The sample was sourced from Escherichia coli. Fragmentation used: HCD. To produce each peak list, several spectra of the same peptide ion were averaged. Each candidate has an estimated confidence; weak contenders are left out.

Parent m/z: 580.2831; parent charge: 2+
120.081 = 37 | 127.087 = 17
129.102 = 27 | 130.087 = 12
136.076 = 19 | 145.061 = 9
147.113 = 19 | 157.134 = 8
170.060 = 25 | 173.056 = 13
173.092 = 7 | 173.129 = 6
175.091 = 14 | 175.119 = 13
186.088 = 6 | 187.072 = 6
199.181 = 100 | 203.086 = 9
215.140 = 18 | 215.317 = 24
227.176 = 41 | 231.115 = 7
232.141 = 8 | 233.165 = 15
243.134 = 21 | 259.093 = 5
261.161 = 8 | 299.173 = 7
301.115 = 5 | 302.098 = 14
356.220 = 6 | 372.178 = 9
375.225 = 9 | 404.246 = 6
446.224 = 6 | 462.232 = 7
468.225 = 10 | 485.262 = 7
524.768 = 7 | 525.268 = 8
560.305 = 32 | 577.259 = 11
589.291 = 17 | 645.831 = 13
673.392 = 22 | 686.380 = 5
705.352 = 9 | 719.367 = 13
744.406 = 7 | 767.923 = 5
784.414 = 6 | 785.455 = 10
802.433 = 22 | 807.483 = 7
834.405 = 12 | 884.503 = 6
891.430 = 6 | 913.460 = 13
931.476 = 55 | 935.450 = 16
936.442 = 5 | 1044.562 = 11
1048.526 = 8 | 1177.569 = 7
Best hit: E(pyro)ITEKDTEGR, fairly confident
PTMs: cyclisation to pyroglutamate on E1 | Molecular formula: C47H78N14O20 | Calculated monoisotopic mass: 1158.5517 Da | Matched intensity: 12% | Bonds covered: 8 of 9 | Organism: Escherichia coli | Residues the ladder does not order: T7-E8
Labelled peaks:
y1 175.119
y2 232.141
y4 462.232
y8++ 468.225
y9++ 524.768
y9++ 13C 525.268
y5 577.259
y6 705.352
y7 834.405
y8 935.450
y8 13C 936.442
y9 1048.526